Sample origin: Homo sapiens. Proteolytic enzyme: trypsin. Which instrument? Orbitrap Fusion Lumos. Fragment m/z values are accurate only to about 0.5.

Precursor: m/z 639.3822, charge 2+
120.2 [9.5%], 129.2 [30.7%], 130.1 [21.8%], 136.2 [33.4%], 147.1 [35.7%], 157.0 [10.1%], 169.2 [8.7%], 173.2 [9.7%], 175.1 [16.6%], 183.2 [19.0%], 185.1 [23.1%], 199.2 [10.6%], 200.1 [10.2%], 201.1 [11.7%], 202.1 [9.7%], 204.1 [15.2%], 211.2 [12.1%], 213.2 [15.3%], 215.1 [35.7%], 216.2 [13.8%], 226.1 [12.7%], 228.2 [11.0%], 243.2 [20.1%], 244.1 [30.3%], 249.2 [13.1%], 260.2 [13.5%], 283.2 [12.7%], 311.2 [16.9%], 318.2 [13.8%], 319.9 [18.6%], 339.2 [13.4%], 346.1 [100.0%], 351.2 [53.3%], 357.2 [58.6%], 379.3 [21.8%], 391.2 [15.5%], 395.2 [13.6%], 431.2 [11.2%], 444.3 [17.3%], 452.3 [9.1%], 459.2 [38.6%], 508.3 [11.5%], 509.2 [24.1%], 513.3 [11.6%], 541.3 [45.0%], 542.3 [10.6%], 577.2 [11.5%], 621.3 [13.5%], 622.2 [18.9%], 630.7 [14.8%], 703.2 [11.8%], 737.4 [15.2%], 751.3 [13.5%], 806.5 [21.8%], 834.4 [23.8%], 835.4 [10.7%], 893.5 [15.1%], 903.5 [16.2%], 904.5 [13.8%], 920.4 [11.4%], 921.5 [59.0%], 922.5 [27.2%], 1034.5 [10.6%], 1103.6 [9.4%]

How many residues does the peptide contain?
Residue count: 12.

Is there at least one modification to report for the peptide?
No reportable modification.

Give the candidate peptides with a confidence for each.
REAALPPVSPLK
Probability: 98%

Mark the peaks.
m/z 129.2: a1
m/z 147.1: y1
m/z 243.2: y2-NH3
m/z 260.2: y2
m/z 339.2: b3-H2O or y3-H2O
m/z 357.2: y3 or b3
m/z 444.3: y4
m/z 513.3: a5
m/z 541.3: b5
m/z 542.3: b5 iso1
m/z 621.3: b6-NH3
m/z 737.4: y7
m/z 806.5: a8
m/z 834.4: b8
m/z 835.4: b8 iso1
m/z 893.5: a9
m/z 903.5: b9-H2O or y9-H2O
m/z 921.5: y9 or b9
m/z 1103.6: y11-H2O or a11

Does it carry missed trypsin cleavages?
1, located after R1.

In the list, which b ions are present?
b5 and b8.

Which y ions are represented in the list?
y1, y2, y4 and y7.